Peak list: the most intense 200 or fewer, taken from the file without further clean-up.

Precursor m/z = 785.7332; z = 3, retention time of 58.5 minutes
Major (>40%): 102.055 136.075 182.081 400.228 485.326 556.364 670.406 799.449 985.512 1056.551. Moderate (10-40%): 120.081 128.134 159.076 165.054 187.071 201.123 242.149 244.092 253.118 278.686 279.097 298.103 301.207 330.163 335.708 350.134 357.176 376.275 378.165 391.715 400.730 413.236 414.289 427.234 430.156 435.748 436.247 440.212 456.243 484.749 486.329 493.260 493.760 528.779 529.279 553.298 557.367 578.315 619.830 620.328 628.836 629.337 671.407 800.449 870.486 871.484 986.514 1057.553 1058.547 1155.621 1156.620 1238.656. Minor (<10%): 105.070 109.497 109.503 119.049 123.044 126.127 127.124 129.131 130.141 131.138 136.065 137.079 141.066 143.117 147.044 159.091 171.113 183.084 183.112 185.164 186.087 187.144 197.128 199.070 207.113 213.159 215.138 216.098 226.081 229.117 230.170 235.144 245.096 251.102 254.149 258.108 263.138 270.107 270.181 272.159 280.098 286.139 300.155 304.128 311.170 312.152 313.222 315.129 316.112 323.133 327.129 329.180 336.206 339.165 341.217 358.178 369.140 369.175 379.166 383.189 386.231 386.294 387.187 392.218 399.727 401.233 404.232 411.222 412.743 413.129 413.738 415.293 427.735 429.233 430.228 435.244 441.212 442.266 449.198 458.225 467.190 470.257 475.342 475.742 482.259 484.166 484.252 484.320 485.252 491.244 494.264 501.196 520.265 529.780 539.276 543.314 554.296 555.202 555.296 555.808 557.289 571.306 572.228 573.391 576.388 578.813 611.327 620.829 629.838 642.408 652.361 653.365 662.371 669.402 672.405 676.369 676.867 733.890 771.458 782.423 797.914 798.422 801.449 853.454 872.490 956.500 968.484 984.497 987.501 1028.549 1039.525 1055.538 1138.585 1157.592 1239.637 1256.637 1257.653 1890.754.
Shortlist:
1) (tmt)-AIAANEADAVTLDAGLVYDAY (99%)
Mods: a TMT 6/10/11-plex tag on the N-terminus
Elemental formula: C102[13C]4H164N23[15N]O36
Precursor mass error: -2.8 ppm
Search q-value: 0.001
Source protein: Serotransferrin (TF, P02787)
Location: 70-90
Taxon: Homo sapiens
Precursor neutral mass: 2354.178 Da
Peak annotations: 182.081 y1 +Y, 253.118 y2 +A, 301.207 b1 +(tmt)-A, 414.289 b2 +I, 485.326 b3 +A, 556.364 b4 +A, 670.406 b5 +N, 799.449 b6 +E, 870.486 b7 +A, 985.512 b8 +D, 1056.551 b9 +A, 1155.621 b10 +V, 350.134 y3-H2O, 782.423 b6-NH3, 853.454 b7-NH3, 968.484 b8-NH3, 1039.525 b9-NH3, 1138.585 b10-NH3, 1238.656 b11-H2O, 1239.637 b11-NH3, 386.294 a2, 642.408 a5, 771.458 a6, 1028.549 a9, 143.117 int AV-CO, 159.076 int AD-CO, 171.113 int AV, 183.112 int VT-H2O, 185.164 int LV-CO, 186.087 int AN, 187.071 int AD, 187.144 int TL-CO, 197.128 int TL-H2O, 201.123 int VT, 213.159 int LV, 215.138 int TL, 216.098 int NE-CO, 226.081 int NE-H2O, 229.117 int LD, 235.144 int VY-CO, 242.149 int AGL, 244.092 int NE, 251.102 int YD-CO, 254.149 int AVT-H2O, 258.108 int ADA, 263.138 int VY, 270.181 int GLV, 272.159 int AVT, 279.097 int YD, 286.139 int DAV, 298.103 int EAD-H2O, 300.155 int LDA, 312.152 int TLD-H2O, 315.129 int ANE, 316.112 int EAD, 330.163 int TLD, 341.217 int AGLV, 357.176 int ADAV, 378.165 int VYD, 387.187 int DAVT, 429.233 int VTLD, 430.156 int NEAD, 102.055 imm(E), 136.075 imm(Y), 230.170 cleaved tag, 126.127 reporter, 127.124 reporter, 128.134 reporter, 129.131 reporter, 130.141 reporter, 131.138 reporter, 137.079 imm(Y) iso1, 183.084 y1 iso1, 245.096 int NE iso1, 280.098 int YD iso1, 358.178 int ADAV iso1, 379.166 int VYD iso1, 415.293 b2 iso1, 486.329 b3 iso1, 557.367 b4 iso1, 671.407 b5 iso1, 672.405 b5 iso2, 800.449 b6 iso1, 801.449 b6 iso2, 871.484 b7 iso1, 872.490 b7 iso2, 986.514 b8 iso1, 1057.553 b9 iso1, 1058.547 b9 iso2, 1156.620 b10 iso1

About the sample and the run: The sample was sourced from Homo sapiens. Conditions of this sample: run type: fraction series; material: synovial tissue; mixed groups: rheumatoid arthritis pools and osteoarthritis pools; extract: high pH reversed-phase peptide fraction. The protease used was trypsin. Fragment spectra were generated by HCD and measured on Q Exactive.